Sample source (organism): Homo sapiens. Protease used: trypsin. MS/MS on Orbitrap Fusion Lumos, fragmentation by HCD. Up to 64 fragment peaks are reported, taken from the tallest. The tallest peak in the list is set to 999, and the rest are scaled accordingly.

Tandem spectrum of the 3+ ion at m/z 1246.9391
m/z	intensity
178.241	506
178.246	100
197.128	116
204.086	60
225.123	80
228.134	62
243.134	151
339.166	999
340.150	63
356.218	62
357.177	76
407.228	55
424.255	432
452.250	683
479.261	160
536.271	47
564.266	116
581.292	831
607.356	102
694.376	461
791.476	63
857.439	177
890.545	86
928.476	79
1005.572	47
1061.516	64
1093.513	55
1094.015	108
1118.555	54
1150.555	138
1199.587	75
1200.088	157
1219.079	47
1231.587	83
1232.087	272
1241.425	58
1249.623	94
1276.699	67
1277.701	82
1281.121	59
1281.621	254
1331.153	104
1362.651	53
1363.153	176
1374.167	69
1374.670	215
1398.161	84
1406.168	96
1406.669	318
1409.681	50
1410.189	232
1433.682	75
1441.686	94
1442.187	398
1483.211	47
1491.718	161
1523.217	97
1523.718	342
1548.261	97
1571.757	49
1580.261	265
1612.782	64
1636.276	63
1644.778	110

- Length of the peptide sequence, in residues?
  31 amino acid residues.

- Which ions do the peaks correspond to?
  * 479.261 = y(4)
* 607.356 = y(5)
* 791.476 = y(7)
* 890.545 = y(8)
* 1005.572 = y(9)
* 1276.699 = y(11)
* 1093.513 = y(18)++
* 1231.587 = y(20)++
* 1281.121 = y(21)++
* 1362.651 = y(22)++
* 1406.168 = y(23)++
* 1441.686 = y(24)++
* 1523.217 = y(25)++
* 225.123 = b(2)
* 339.166 = b(3)
* 452.250 = b(4)
* 581.292 = b(5)
* 694.376 = b(6)
* 857.439 = b(7)
* 928.476 = b(8)
* 1061.516 = y(18)-CH4SO++
* 1199.587 = y(20)-CH4SO++
* 1374.167 = y(23)-CH4SO++
* 1409.681 = y(24)-CH4SO++
* 564.266 = b(5)-NH3
* 197.128 = a(2)
* 424.255 = a(4)
* 228.134 = int(IN)
* 243.134 = int(LE)
* 356.218 = int(LEL)
* 357.177 = int(NLE)
* 1094.015 = y(18)++ iso1
* 1200.088 = y(20)-CH4SO++ iso1
* 1277.701 = y(11) iso1
* 1374.670 = y(23)-CH4SO++ iso1

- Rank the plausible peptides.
  [-17.0265]-QINLELYASYVYLSM[+15.9949]SYYFDRDDVALKNFAK
Chance of being right: 99%